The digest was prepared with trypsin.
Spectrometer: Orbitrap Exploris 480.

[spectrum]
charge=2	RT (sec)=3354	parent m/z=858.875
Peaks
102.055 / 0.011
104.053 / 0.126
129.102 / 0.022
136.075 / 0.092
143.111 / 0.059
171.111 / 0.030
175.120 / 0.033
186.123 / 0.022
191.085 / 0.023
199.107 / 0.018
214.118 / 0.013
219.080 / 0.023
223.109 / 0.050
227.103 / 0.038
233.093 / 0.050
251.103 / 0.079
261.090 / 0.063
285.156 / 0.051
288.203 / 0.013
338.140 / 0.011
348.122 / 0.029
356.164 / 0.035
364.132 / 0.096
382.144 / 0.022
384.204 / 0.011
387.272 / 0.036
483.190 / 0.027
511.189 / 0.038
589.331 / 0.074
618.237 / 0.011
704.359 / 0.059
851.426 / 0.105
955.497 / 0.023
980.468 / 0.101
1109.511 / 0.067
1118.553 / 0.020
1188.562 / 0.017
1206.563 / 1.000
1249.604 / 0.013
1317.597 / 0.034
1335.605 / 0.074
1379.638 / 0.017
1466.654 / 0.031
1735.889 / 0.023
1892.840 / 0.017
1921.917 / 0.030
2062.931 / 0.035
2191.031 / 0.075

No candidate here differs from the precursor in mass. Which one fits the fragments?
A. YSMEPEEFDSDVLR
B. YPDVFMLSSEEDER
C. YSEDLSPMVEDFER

The answer is A. Matched ions (b and y): 14 for A, 1 for B and 4 for C.

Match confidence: 0.99
Labelled peaks:
| m/z | ion |
|---|---|
| 102.055 | immonium E |
| 104.053 | immonium M |
| 136.075 | immonium Y |
| 175.120 | y1 |
| 191.085 | int. SM-CO |
| 199.107 | int. EP-CO |
| 219.080 | int. SM |
| 223.109 | a2 |
| 227.103 | int. EP |
| 233.093 | b2-H2O |
| 251.103 | b2 |
| 261.090 | int. ME |
| 288.203 | y2 |
| 348.122 | int. SME |
| 364.132 | b3-H2O |
| 382.144 | b3 |
| 387.272 | y3 |
| 483.190 | a4 |
| 511.189 | b4 |
| 589.331 | y5 |
| 618.237 | int. PEEFD |
| 704.359 | y6 |
| 851.426 | y7 |
| 980.468 | y8 |
| 1109.511 | y9 |
| 1188.562 | y10-H2O |
| 1206.563 | y10 |
| 1317.597 | y11-H2O |
| 1335.605 | y11 |
| 1466.654 | y12 |